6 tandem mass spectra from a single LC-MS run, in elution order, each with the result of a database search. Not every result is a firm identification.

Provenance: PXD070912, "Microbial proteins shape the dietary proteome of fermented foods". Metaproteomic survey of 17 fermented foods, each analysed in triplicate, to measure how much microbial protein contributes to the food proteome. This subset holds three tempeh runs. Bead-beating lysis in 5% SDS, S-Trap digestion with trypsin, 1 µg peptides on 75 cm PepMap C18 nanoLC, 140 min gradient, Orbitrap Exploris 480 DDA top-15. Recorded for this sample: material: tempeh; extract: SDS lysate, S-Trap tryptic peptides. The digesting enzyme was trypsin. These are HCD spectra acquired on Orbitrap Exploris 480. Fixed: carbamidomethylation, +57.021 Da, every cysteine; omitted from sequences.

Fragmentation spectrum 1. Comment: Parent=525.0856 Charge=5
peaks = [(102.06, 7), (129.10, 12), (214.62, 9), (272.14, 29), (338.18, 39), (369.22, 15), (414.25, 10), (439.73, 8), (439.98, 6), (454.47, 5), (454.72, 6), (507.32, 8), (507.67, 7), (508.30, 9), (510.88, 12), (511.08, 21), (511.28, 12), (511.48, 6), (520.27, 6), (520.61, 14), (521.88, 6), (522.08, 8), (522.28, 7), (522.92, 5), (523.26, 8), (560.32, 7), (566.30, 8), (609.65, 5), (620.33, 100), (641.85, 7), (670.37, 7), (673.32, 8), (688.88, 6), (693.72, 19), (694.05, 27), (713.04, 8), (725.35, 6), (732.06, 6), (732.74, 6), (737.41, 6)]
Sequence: RRDDAPRPGQPGQAPRPAGVGAPARA
Confidence: 0.60
Assignments:
272.14: b4(2+)
694.05: y22(3+) iso1
693.72: y22(3+)
511.28: b9(2+)
414.25: y4
214.62: b3(2+)
713.04: b21(3+)
566.30: b10-H2O(2+)
560.32: y12(2+)
732.06: y23(3+)

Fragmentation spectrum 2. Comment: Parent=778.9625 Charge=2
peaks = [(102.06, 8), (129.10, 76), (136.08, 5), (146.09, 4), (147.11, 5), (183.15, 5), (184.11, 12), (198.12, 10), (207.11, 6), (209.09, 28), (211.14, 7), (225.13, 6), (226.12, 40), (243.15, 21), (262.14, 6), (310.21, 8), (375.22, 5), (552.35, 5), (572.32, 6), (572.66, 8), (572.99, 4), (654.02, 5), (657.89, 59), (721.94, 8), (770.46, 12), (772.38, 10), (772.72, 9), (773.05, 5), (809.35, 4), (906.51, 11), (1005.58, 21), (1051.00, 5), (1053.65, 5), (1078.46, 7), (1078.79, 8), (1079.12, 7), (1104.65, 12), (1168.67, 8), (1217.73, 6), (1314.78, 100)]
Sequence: NKPLVVQFQKLDK
Confidence: 0.99
Modified residues: none; Calculated mass: 1555.9086 Da
Assignments:
1314.78: y11
129.10: y1-H2O
657.89: y11(2+)
226.12: b2-NH3
243.15: b2
1005.58: y8
1104.65: y9
906.51: y7
721.94: y12(2+)
310.21: internal PLV
211.14: internal PL
225.13: b2-H2O
1217.73: y10
262.14: y2
552.35: b5
375.22: y3
147.11: y1
183.15: internal PL-CO

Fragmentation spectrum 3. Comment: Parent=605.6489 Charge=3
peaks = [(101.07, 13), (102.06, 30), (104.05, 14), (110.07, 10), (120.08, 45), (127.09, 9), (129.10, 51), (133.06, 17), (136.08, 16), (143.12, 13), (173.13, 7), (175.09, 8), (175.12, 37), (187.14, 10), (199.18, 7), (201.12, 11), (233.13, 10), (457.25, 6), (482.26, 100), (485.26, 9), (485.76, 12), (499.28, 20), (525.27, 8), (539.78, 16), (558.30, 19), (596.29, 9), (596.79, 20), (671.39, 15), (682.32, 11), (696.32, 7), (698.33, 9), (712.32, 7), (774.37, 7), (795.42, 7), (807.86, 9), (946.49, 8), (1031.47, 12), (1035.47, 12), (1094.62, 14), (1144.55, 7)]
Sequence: KSEPEPSFEILTNPAR
Confidence: 0.90
Modified residues: none; Calculated mass: 1813.9210 Da
Assignments:
120.08: immonium F
175.12: y1
102.06: immonium E
558.30: y5
671.39: y6
1031.47: b9
1144.55: b10
457.25: y4

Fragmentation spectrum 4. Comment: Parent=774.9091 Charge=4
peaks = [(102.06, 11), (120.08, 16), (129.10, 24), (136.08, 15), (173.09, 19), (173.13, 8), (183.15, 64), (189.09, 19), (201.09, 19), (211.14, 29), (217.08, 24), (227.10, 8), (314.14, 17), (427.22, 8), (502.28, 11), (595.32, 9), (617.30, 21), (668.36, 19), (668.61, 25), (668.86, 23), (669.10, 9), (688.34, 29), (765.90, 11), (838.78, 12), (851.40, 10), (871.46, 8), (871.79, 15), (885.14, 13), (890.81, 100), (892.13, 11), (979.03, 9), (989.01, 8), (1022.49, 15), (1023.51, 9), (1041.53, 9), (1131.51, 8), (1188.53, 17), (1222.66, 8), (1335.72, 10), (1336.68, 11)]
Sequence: SEPIPEANDEPVKVVVGNSLEDIVFKSGK
Confidence: 0.60
Assignments:
890.81: y25(3+)
129.10: y1-H2O
217.08: b2
668.86: y12(2+)
189.09: a2
314.14: b3
120.08: immonium F
102.06: immonium E
1335.72: y25(2+)
1222.66: y11
427.22: b4

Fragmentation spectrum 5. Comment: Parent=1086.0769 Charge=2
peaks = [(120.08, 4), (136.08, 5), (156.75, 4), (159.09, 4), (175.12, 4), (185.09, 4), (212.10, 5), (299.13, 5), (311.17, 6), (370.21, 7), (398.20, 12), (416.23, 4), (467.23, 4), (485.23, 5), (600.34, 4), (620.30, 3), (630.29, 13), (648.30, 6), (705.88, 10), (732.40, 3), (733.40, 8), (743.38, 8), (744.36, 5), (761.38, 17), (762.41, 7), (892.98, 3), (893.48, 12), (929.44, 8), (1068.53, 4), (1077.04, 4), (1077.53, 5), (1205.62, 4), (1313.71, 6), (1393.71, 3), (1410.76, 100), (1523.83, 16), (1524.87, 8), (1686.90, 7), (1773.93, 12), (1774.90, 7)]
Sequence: SPNVSYLPGGQNLLMALGPSR
Confidence: 0.90
Modified residues: none; Calculated mass: 2170.1205 Da
Assignments:
1410.76: y14
761.38: b7
1523.83: y15
630.29: b6-H2O
398.20: b4
1773.93: y17
705.88: y14(2+)
743.38: b7-H2O
1686.90: y16
370.21: a4
311.17: internal PNV
648.30: b6
1313.71: y13
136.08: immonium Y
744.36: b7-NH3
485.23: b5
299.13: b3
212.10: internal PN
467.23: b5-H2O
416.23: y4
175.12: y1
600.34: y6
185.09: b2
620.30: a6
1393.71: y14-NH3

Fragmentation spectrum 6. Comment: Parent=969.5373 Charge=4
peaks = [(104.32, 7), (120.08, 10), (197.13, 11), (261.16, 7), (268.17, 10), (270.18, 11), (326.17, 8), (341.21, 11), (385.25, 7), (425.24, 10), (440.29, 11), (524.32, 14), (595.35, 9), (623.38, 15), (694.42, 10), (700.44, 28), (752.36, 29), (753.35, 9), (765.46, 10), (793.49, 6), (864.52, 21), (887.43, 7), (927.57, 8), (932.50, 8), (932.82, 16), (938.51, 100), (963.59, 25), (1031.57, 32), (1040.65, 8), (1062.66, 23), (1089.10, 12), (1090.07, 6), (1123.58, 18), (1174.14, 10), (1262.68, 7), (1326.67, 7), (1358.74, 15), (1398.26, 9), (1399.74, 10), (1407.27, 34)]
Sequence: VGLVAPIDVVVPPGNTGLDPSQTSFFQVLNIPTKINK
Confidence: 0.90
Modified residues: none; Calculated mass: 3874.1244 Da
Assignments:
938.51: y26(3+)
1407.27: y26(2+)
1031.57: y18(2+)
700.44: y6
963.59: b10
1062.66: b11
864.52: b9
623.38: internal PIDVVV
1358.74: y25(2+)
1089.10: y19(2+)
270.18: b3
197.13: internal VP
440.29: b5
765.46: b8
1174.14: y21(2+)
120.08: immonium F
268.17: internal VAP
425.24: internal PIDV
1398.26: y26-H2O(2+)
1040.65: y9
326.17: internal PID
927.57: y8
261.16: y2